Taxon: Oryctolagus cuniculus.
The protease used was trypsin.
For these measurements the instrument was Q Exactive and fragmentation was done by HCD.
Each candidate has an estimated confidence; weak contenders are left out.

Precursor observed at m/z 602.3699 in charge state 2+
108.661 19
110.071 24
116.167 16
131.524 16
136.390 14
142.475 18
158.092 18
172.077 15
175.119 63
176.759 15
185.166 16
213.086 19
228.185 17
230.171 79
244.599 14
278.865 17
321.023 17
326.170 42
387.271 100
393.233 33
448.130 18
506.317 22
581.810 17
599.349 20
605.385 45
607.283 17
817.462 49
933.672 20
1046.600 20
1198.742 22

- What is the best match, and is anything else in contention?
  - (+229.16)-YLVPDLVR, probability 0.95

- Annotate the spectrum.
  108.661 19 ?
110.071 24 ?
116.167 16 ?
131.524 16 ?
136.390 14 ?
142.475 18 ?
158.092 18 y1-NH3
172.077 15 ?
175.119 63 y1
176.759 15 ?
185.166 16 ?
213.086 19 PD internal
228.185 17 ?
230.171 79 tag ion
244.599 14 ?
278.865 17 ?
321.023 17 ?
326.170 42 PDL internal
387.271 100 y3
393.233 33 b1
448.130 18 ?
506.317 22 b2
581.810 17 ?
599.349 20 y5
605.385 45 b3
607.283 17 ?
817.462 49 b5
933.672 20 ?
1046.600 20 ?
1198.742 22 ?

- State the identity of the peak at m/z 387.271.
  It is y3 at m/z 387.271: the last 3 residues (LVR), charge 1+.